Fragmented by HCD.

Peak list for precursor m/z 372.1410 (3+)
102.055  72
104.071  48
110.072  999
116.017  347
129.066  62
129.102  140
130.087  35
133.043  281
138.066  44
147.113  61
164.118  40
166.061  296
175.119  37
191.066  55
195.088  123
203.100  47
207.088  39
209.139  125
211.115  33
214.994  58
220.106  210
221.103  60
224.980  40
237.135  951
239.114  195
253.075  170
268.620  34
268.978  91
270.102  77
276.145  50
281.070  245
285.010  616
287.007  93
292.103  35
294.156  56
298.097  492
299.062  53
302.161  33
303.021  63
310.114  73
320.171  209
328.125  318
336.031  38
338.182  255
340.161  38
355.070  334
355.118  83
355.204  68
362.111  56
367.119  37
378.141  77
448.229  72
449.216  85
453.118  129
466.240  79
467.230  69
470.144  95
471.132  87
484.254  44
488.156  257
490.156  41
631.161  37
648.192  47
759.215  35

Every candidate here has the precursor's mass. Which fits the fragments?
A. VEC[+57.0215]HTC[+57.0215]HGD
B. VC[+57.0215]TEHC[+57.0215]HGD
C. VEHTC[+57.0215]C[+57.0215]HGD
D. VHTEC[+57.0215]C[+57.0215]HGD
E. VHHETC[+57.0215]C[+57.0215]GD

D, sequence VHTEC[+57.0215]C[+57.0215]HGD. Matched b and y ions stand at 3 for A, 3 for B, 5 for C, 7 for D and 2 for E.

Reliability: secure
Peak labels: 110.07 [H immonium], 237.14 [b2], 328.13 [y3], 133.04 [C(cam) immonium], 488.16 [y4], 338.18 [b3], 320.17 [b3-H2O], 209.14 [a2], 470.14 [y4-H2O], 449.22 [b4-H2O], 355.12 [internal C[+57.0215]HG], 310.11 [y3-H2O], 102.06 [E immonium], 467.23 [b4], 191.07 [y2], 648.19 [y5], 759.22 [y6-H2O]